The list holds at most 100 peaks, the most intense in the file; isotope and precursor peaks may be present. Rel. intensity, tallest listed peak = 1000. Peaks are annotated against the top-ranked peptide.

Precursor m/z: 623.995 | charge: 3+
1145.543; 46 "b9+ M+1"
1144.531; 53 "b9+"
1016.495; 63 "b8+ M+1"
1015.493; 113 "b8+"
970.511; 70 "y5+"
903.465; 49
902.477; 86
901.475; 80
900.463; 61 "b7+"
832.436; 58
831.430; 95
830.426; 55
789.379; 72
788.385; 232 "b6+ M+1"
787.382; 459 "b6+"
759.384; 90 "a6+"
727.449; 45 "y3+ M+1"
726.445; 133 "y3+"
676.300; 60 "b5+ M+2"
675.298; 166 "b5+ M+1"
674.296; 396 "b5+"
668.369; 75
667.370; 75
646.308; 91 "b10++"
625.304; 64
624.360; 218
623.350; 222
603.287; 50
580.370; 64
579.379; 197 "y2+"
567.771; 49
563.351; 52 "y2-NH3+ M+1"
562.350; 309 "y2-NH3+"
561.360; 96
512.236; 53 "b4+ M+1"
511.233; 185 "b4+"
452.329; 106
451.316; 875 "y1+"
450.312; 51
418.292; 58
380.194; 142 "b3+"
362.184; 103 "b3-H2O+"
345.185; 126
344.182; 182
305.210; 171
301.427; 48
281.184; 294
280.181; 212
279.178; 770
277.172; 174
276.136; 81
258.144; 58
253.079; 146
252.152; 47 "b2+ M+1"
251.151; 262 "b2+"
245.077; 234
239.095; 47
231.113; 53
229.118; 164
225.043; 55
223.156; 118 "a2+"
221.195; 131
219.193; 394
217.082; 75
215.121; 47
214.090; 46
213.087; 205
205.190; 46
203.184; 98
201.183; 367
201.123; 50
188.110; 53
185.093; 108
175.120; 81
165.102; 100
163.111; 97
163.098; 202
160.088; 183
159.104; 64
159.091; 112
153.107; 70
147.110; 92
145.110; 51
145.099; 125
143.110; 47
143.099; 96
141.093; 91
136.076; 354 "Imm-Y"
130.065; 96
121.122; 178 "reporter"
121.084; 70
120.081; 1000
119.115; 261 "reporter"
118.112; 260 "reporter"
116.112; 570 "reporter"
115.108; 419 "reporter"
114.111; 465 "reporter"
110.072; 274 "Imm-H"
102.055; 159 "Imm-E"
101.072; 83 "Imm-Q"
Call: HLEMYLIDEFQK(itraq8) - confident, 99%
PTMs: an iTRAQ 8-plex tag on K12; Molecular formula: C79[13C]7H132N19[15N]O24S; Bonds covered: 10 of 11; Measured neutral mass: 1868.963 Da

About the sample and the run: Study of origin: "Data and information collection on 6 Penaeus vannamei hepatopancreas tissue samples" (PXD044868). The material is from Penaeus vannamei. Digestion protease: trypsin. Instrument: Q Exactive HF.